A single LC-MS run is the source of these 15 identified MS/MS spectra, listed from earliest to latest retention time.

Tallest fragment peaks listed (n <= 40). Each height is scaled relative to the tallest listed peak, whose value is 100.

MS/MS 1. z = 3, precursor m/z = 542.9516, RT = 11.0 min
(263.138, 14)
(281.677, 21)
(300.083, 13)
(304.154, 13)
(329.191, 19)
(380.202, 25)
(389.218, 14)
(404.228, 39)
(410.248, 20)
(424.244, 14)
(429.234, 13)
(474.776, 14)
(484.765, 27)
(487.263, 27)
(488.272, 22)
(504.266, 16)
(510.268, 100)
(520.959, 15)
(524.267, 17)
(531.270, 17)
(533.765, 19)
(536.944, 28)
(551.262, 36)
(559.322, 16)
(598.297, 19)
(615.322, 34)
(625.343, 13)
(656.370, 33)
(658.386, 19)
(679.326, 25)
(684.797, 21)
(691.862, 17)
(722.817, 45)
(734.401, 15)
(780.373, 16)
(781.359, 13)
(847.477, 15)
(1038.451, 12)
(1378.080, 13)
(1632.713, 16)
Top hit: GKGHPIGSLTQM[Oxidation]GTAR
Match confidence: fairly high
Chemical formula: C67H115N23O22S
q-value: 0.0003
From protein: Myo-inositol-1-phosphate synthase (MXAN_0452, Q1DF51)
Protein's organism: Myxococcus xanthus
Order taken from the database: G1-H4, P5-S8, G13-R16
Peak assignments: 329.191 y3-H2O; 380.202 b4; 404.228 y4; 424.244 b9++; 474.776 b10++; 487.263 y5-CH4SO; 536.944 prec-H2O+++; 551.262 y5; 615.322 y12-H2O++; 679.326 y6; 734.401 b8; 780.373 y7; 847.477 b9

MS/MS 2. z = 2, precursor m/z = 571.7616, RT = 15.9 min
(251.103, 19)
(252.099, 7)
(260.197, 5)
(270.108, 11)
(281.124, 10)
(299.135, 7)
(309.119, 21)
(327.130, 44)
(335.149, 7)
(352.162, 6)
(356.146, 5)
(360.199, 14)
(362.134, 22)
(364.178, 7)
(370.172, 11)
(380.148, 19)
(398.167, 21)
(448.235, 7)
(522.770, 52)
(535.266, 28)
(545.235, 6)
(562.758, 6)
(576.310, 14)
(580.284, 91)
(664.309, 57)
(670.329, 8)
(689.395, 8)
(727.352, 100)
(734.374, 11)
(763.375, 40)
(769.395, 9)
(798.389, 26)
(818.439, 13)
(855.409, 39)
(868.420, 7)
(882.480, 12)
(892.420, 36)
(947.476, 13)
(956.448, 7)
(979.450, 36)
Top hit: YSEVESLC[Carbamidomethyl]R
Match confidence: high
Chemical formula: C47H75N13O18S
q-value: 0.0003
From protein: Peptidase, M14 family (MXAN_0964, Q1DDP8)
Protein's organism: Myxococcus xanthus
Order taken from the database: C8-R9
Peak assignments: 251.103 b2; 335.149 y2; 362.134 b3-H2O; 380.148 b3; 448.235 y3; 535.266 y4; 562.758 prec-H2O++; 664.309 y5; 763.375 y6; 892.420 y7; 979.450 y8

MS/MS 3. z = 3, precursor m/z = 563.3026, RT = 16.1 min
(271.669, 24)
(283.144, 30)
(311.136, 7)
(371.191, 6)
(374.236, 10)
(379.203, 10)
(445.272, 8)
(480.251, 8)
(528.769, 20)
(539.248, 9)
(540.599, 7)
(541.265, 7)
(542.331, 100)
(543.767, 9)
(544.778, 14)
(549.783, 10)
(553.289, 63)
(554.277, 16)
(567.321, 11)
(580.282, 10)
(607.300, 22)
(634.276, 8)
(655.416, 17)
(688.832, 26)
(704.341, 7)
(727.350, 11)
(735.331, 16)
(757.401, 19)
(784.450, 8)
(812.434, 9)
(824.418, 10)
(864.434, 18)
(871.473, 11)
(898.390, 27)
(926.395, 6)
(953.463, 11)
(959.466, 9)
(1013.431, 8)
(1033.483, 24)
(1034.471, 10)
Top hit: VKSTTGDQSEIPAGLGK
Match confidence: fairly high
Chemical formula: C71H122N20O27
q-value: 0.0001
From protein: Peptidase, M4 (Thermolysin) family (MXAN_2754, Q1D8Q2)
Protein's organism: Myxococcus xanthus
Order taken from the database: V1-Q8, G14-K17
Peak assignments: 271.669 y6++; 374.236 y4; 445.272 y5; 542.331 y6; 655.416 y7; 784.450 y8; 871.473 y9; 1033.483 b10

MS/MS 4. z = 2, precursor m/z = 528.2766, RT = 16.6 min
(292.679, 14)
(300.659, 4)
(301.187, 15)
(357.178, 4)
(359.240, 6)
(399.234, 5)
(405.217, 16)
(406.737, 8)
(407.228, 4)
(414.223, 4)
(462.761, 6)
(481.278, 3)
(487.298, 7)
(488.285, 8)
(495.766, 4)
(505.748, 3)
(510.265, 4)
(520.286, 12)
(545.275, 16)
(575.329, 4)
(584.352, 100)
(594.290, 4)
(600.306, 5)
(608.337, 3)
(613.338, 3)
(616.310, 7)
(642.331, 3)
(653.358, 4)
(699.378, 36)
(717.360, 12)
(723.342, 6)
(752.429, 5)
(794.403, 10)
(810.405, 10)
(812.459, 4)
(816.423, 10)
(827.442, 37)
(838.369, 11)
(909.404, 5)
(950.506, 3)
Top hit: DLQDPQLAR
Match confidence: high
Chemical formula: C44H74N14O16
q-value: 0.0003
From protein: N-succinylarginine dihydrolase (astB, Q1DDF6)
Protein's organism: Myxococcus xanthus
Order taken from the database: D1-L2, A8-R9
Peak assignments: 292.679 y5++; 357.178 b3; 359.240 y3; 405.217 y7-H2O++; 414.223 y7++; 487.298 y4; 584.352 y5; 699.378 y6; 810.405 b7; 827.442 y7

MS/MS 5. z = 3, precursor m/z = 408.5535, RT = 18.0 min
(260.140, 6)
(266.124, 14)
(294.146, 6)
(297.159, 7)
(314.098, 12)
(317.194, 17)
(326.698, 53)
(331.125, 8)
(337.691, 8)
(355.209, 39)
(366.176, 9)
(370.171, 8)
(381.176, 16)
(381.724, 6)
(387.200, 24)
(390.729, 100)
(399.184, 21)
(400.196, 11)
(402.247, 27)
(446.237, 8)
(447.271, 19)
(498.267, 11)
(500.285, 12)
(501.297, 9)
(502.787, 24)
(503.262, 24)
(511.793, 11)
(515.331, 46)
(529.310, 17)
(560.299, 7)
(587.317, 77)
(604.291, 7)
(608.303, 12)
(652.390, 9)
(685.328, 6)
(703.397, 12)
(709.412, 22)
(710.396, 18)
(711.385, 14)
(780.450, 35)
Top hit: SNEIAGHLNLR
Match confidence: high
Chemical formula: C51H86N18O17
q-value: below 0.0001
From protein: Acyl carier protein (MXAN_3946, Q1D5E7)
Protein's organism: Myxococcus xanthus
Order taken from the database: S1-N2, N9-R11
Peak assignments: 266.124 int. AGH; 314.098 b3-NH3; 326.698 y5++; 331.125 b3; 355.209 y6++; 390.729 y7++; 402.247 y3; 447.271 y8++; 502.787 y9-H2O++; 511.793 y9++; 515.331 y4; 560.299 y10-NH3++; 652.390 y5; 709.412 y6; 780.450 y7

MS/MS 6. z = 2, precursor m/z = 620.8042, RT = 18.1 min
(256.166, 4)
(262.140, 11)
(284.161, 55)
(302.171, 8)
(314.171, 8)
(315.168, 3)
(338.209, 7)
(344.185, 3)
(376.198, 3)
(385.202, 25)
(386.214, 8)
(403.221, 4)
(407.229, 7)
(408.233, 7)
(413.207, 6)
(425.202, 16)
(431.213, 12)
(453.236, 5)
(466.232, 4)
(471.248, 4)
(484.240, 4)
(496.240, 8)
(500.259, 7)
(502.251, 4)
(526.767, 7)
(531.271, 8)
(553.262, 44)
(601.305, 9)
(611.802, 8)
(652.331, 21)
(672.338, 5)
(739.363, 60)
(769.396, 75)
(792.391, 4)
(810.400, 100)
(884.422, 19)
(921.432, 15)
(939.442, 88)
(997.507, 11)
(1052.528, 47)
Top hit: STLEASVGAYDK
Match confidence: high
Chemical formula: C53H85N13O21
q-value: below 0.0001
From protein: Peptide chain release factor 2 (prfB, Q1D377)
Protein's organism: Myxococcus xanthus
Order taken from the database: S1-T2, D11-K12
Peak assignments: 262.140 y2; 284.161 b3-H2O; 302.171 b3; 314.171 int. LEA; 315.168 int. ASVG; 344.185 int. TLE; 403.221 a4; 413.207 b4-H2O; 425.202 y3; 431.213 b4; 484.240 b5-H2O; 496.240 y4; 502.251 b5; 526.767 y10++; 553.262 y5; 611.802 prec-H2O++; 652.331 y6; 739.363 y7; 792.391 y8-H2O; 810.400 y8; 921.432 y9-H2O; 939.442 y9; 1052.528 y10
Further peaks fit a co-eluting peptide: ELLDPATNPNR [z=2] - 386.214 y3; 471.248 b4; 500.259 y4; 601.305 y5; 672.338 y6; 769.396 y7; 884.422 y8; 997.507 y9

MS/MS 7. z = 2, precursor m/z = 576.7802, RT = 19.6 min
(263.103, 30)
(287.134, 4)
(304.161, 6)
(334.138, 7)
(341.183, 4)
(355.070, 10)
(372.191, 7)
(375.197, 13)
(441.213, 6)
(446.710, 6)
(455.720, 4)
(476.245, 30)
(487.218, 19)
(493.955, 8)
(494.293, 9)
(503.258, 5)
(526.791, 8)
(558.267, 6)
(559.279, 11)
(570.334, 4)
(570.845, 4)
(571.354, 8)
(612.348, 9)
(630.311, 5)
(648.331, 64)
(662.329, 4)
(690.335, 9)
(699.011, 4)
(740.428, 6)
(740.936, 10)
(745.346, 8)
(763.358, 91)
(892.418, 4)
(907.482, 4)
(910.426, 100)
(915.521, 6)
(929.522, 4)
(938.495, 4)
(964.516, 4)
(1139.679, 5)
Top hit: ELFDATTAER
Match confidence: high
Chemical formula: C49H77N13O19
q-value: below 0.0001
From protein: Non-ribosomal peptide synthase MxaA (MXAN_4525, Q1D3T0)
Protein's organism: Myxococcus xanthus
Order taken from the database: E1-L2, A5-T6, E9-R10
Peak assignments: 263.103 int. FD; 287.134 y2-NH3; 304.161 y2; 334.138 int. FDA; 372.191 b3-H2O; 375.197 y3; 446.710 y8-H2O++; 455.720 y8++; 476.245 y4; 487.218 b4-H2O; 503.258 y9-H2O++; 559.279 y5-H2O; 648.331 y6; 745.346 y7-H2O; 763.358 y7; 892.418 y8-H2O; 910.426 y8

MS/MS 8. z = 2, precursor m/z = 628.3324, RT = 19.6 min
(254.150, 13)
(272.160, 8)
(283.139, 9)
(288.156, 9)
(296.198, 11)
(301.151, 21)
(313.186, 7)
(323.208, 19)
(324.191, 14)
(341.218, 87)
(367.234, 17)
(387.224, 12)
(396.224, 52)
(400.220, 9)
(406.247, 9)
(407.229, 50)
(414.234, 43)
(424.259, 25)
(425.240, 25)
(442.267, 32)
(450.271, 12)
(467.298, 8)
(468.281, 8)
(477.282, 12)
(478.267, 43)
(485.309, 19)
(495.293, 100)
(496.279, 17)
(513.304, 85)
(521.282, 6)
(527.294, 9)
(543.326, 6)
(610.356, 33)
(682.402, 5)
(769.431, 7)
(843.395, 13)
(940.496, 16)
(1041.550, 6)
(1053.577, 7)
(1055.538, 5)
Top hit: MALGNSSGLHLR
Match confidence: fairly high
Chemical formula: C52H90N18O16S
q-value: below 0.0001
From protein: Lipoprotein (MXAN_6225, Q1CZ17)
Protein's organism: Myxococcus xanthus
Order taken from the database: M1-A2, G4-N5, S7-R12
Peak assignments: 527.294 y10++; 682.402 y6; 769.431 y7; 940.496 y9; 1053.577 y10

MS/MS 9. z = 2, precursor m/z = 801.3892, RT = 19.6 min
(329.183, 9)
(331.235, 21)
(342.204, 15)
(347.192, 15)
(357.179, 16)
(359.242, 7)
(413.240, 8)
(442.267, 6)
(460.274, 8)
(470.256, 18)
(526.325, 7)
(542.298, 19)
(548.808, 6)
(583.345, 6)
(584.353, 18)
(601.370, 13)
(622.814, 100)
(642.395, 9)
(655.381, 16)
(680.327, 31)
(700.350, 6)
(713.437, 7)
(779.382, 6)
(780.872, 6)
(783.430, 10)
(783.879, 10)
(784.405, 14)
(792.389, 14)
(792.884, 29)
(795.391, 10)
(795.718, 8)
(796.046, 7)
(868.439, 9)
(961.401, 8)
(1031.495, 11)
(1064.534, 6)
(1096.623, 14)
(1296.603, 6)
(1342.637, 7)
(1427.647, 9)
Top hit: LEDGRYGQLTYMR
Match confidence: high
Chemical formula: C69H108N20O22S
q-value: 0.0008
From protein: Elongation factor G 1 (fusA1, Q1D9P5)
Protein's organism: Myxococcus xanthus
Order taken from the database: L1-E2, G4-R5, G7-Y11
Peak assignments: 622.814 y10++; 680.327 y11++; 792.389 prec-H2O++; 792.884 prec-NH3++; 868.439 y7; 1031.495 y8; 1296.603 b11; 1342.637 y11-NH3; 1427.647 b12

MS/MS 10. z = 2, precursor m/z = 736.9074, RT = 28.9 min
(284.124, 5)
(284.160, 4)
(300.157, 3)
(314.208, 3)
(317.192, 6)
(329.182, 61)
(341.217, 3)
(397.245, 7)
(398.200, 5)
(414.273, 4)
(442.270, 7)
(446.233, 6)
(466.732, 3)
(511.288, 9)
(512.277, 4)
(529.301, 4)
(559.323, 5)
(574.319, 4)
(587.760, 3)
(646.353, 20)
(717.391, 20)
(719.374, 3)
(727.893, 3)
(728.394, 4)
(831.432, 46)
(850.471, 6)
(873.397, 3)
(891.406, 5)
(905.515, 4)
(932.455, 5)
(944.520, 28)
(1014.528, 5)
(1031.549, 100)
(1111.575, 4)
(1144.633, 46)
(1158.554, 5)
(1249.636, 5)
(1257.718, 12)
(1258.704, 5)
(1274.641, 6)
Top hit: TNLLSLNASIEAAR
Match confidence: high
Chemical formula: C62H109N19O22
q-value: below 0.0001
From protein: Methyl-accepting chemotaxis protein (MXAN_6962, Q1CWZ6)
Protein's organism: Myxococcus xanthus
Order taken from the database: T1-N2, A12-R14
Peak assignments: 314.208 int. LLS; 317.192 y3; 329.182 b3; 341.217 int. NLL; 414.273 a4; 442.270 b4; 446.233 y4; 511.288 b5-H2O; 512.277 b5-NH3; 529.301 b5; 559.323 y5; 646.353 y6; 717.391 y7; 728.394 prec-NH3++; 831.432 y8; 944.520 y9; 1014.528 y10-NH3; 1031.549 y10; 1144.633 y11; 1257.718 y12

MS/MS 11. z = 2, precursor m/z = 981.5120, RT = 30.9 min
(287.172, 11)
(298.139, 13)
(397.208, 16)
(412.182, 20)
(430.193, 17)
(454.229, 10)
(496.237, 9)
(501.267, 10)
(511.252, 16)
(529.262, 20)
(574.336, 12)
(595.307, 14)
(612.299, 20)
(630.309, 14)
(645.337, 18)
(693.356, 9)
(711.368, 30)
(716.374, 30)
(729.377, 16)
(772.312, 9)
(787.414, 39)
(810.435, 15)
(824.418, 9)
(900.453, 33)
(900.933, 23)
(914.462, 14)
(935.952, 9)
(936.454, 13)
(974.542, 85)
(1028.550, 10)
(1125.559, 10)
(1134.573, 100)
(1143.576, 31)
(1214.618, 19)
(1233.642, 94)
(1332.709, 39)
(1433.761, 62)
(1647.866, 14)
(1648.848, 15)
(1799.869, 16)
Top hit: GTGVDVTVVC[Carbamidomethyl]PGFVATNIR
Match confidence: fairly high
Chemical formula: C85H140N24O27S
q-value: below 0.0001
From protein: Oxidoreductase, short chain dehydrogenase/reductase family (MXAN_0817, Q1DE43)
Protein's organism: Myxococcus xanthus
Order taken from the database: G1-V4, P11-V14, A15-R19
Peak assignments: 412.182 b5-H2O; 430.193 b5; 501.267 a6; 511.252 b6-H2O; 529.262 b6; 574.336 y5; 612.299 b7-H2O; 630.309 b7; 711.368 b8-H2O; 729.377 b8; 810.435 b9-H2O; 974.542 y9; 1134.573 y10; 1233.642 y11; 1332.709 y12; 1433.761 y13; 1647.866 y15
Further peaks fit a co-eluting peptide: TQPTPAEVTFAPSGNTEADQLAAC[Carbamidomethyl]LQPK [z=3] - 645.337 y5; 716.374 y6; 787.414 y7; 824.418 b8; 1028.550 y9; 1143.576 b11; 1214.618 y11; 1799.869 y17

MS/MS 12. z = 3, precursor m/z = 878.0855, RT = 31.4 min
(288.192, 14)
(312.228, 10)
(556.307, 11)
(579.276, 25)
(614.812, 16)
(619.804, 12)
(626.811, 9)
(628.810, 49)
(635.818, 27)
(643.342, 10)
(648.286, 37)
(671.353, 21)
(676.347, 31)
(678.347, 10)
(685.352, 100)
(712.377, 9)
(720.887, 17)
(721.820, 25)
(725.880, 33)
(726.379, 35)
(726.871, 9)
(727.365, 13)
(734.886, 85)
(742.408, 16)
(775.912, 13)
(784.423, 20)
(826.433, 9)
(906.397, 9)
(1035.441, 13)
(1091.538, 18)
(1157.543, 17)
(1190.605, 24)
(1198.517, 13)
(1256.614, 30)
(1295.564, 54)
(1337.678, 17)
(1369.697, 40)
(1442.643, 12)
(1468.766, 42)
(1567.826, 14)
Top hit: VKGTGSEFDGLVFPYEQNDWSTR
Match confidence: fairly high
Chemical formula: C118H170N30O39
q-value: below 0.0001
From protein: Uncharacterized protein (MXAN_6184, Q1CZ58)
Protein's organism: Myxococcus xanthus
Order taken from the database: V1-L11, Q17-R23
Peak assignments: 648.286 y10++; 721.820 y11++; 906.397 y7; 1035.441 y8; 1091.538 b11; 1190.605 b12; 1198.517 y9; 1295.564 y10; 1337.678 b13; 1442.643 y11
Further peaks fit a co-eluting peptide: VKEAQSVNEGDVLVVLG [z=2] - 288.192 y3; 556.307 b5; 643.342 b6; 742.408 b7; 1157.543 b11; 1256.614 b12; 1369.697 b13; 1468.766 b14; 1567.826 b15

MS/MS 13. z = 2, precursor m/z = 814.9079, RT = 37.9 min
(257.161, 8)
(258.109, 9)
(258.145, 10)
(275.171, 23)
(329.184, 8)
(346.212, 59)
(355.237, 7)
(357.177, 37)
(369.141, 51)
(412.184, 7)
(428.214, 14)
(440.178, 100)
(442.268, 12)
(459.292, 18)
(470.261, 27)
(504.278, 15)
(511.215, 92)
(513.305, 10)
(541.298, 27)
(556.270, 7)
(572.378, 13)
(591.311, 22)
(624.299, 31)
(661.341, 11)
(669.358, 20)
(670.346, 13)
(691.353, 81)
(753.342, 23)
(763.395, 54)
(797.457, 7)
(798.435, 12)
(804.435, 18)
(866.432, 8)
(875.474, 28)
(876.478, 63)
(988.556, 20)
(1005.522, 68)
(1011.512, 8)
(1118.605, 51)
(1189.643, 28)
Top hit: [Gln->pyro-Glu]-QAADAALELATSSLER
Match confidence: high
Chemical formula: C68H113N19O27
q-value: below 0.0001
From protein: Efflux transporter, RND family, MFP subunit (MXAN_2968, Q1D846)
Protein's organism: Myxococcus xanthus
Order taken from the database: Q1-D4, A10-T11, S13-R16
Peak assignments: 258.109 int. AAD; 369.141 b4; 412.184 a5; 440.178 b5; 504.278 y4; 511.215 b6; 591.311 y5; 624.299 b7; 753.342 b8; 763.395 y7; 866.432 b9; 876.478 y8; 1005.522 y9; 1118.605 y10; 1189.643 y11

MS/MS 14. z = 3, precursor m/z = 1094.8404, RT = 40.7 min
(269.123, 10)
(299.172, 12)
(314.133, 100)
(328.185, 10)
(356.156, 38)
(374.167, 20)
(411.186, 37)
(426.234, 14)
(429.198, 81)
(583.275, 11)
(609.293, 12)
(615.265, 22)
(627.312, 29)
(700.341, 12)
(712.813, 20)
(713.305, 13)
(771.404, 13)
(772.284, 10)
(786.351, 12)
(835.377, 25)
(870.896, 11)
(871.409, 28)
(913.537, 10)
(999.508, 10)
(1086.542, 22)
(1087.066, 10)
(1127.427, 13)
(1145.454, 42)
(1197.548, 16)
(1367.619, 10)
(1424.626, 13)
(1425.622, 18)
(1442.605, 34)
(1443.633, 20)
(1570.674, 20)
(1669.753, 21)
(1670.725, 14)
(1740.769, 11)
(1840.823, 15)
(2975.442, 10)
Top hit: NATSPGVC[Carbamidomethyl]DDQPTVQVAVEDGSLVIDWPDTP
Match confidence: fairly high
Chemical formula: C140H216N36O53S
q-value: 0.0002
From protein: Iron-sulfur cluster-binding protein, Rieske family (MXAN_2758, Q1D8P8)
Protein's organism: Myxococcus xanthus
Order taken from the database: N1-S4, P5-V7, C8-Q11, P12-V14, V18-D26, P28-P31
Peak assignments: 269.123 b3-H2O; 299.172 int. QVA; 314.133 y3-H2O; 328.185 int. VID; 356.156 b4-H2O; 374.167 b4; 411.186 y4-H2O; 426.234 int. QPTV; 429.198 y4; 609.293 b7-H2O; 615.265 y5; 627.312 b7; 1127.427 b11-H2O; 1145.454 b11; 1424.626 b14-H2O; 1425.622 b14-NH3; 1442.605 b14; 1570.674 b15; 1669.753 b16; 1740.769 b17

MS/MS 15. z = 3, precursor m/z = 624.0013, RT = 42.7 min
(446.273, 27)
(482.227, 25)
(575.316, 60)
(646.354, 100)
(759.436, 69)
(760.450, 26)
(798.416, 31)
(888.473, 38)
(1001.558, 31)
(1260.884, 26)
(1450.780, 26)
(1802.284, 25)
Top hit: EIEGAVQAALEIAETGLR
Match confidence: fairly high
Chemical formula: C80H136N22O29
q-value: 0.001
From protein: diguanylate cyclase (MXAN_3705, Q1D632)
Protein's organism: Myxococcus xanthus
Order taken from the database: E1-A9, T15-R18
Peak assignments: 446.273 y4; 482.227 b5-H2O; 575.316 y5; 646.354 y6; 759.436 y7; 888.473 y8; 1001.558 y9

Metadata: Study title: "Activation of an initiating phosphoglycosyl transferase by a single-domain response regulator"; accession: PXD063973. The sample was prepared from Myxococcus xanthus DK 1622. The sample: strain: DK1622 background; material: cells. The peptides result from digestion with trypsin. Mass spectrometer: Orbitrap Exploris 480. Fragmentation method: HCD.